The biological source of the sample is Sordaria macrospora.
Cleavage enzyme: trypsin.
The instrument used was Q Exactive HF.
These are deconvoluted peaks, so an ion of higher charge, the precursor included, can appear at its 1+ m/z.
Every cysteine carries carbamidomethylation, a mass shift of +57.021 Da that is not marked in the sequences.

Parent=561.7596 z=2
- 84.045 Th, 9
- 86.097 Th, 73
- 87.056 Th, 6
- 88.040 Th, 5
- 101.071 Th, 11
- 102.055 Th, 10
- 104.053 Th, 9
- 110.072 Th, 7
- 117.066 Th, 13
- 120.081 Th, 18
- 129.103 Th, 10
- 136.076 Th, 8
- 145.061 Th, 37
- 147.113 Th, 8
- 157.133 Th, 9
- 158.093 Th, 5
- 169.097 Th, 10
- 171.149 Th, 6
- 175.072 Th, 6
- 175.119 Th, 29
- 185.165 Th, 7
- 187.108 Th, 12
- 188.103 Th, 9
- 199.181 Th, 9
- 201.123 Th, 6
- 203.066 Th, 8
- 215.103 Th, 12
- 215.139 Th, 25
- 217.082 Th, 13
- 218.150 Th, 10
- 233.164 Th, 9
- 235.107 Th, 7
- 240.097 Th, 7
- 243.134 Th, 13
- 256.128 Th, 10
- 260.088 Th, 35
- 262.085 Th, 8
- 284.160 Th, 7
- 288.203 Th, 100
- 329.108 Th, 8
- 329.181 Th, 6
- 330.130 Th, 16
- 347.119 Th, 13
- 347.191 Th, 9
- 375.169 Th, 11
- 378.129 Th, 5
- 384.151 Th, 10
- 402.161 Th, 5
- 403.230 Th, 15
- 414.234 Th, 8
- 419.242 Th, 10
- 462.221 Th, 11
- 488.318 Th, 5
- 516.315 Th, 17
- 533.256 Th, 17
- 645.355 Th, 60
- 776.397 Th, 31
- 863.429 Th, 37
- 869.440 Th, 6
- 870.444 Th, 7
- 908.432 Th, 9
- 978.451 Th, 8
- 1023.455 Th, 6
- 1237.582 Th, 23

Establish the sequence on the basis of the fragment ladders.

Converting the precursor at m/z 561.7596 (2+) to neutral mass gives 1121.505 Da.

Reading the y ions from the C-terminus, with water plus a proton (19.018) as the start:
y1 175.119: +156.101 = R
y2 288.203: +113.084 = L/I
y3 403.230: +115.027 = D
y4 516.315: +113.085 = L/I
y5 645.355: +129.040 = E
y6 776.397: +131.042 = M
y7 863.429: +87.032 = S
y8 978.451: +115.022 = D
What is left from the last y ion to MH+: 144.06 = a gap that fits G + S (order open)

Series: b; read from: N-terminus; start: a proton (1.007):
b2 145.061: +144.054 = a gap that fits G + S (order open)
b3 260.088: +115.027 = D
b4 347.119: +87.031 = S

These steps get as far as <gap 144.054>DSMELDLR, leaving the gaps open. Mass does not tell L from I, so L stands for either.

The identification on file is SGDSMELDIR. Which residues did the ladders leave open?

144.054 Da is SG, whose residues add up to 144.053.
Peptide mass: 1121.502 Da (calculated).

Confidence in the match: confident
Peak annotations: 175.12 (y1); 288.20 (y2); 403.23 (y3); 516.32 (y4); 645.36 (y5); 776.40 (y6); 863.43 (y7); 978.45 (y8); 145.06 (b2); 260.09 (b3); 347.12 (b4); 158.09 (y1-NH3); 329.11 (b4-H2O); 117.07 (a2); 175.07 (internal DS-CO); 203.07 (internal DS); 215.14 (internal EL-CO); 243.13 (internal EL); 84.05 (imm(E-H2O)); 86.10 (imm(L/I)); 88.04 (imm(D)); 102.06 (imm(E)); 104.05 (imm(M))